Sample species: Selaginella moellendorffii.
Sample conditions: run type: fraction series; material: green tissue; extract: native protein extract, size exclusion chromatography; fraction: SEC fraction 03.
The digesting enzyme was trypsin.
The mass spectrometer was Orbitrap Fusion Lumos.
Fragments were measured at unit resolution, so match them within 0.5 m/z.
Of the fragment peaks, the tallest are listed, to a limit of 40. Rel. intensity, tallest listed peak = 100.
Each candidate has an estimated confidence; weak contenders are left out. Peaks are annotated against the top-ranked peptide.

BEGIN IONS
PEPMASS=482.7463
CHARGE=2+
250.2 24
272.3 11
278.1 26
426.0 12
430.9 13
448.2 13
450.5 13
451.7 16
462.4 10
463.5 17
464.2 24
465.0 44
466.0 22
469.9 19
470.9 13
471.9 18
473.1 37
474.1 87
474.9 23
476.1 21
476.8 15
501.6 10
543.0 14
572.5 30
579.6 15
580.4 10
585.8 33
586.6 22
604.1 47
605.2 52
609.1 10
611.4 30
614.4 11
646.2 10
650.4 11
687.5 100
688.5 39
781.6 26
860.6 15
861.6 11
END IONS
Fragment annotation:
- 687.5: y6
- 474.1: precursor-18^2
- 688.5: y6 13C
- 572.5: y5
- 278.1: b2
- 464.2: b4
- 250.2: a2
- 426.0: y7^2
- 501.6: y4
Peptide: NYDALNVR
ID confidence: near certain, 98%
Chemical formula: C41H65N13O14
Calculated mass: 963.4774 Da
Matched intensity: 36%
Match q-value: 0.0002
Precursor neutral mass: 963.478 Da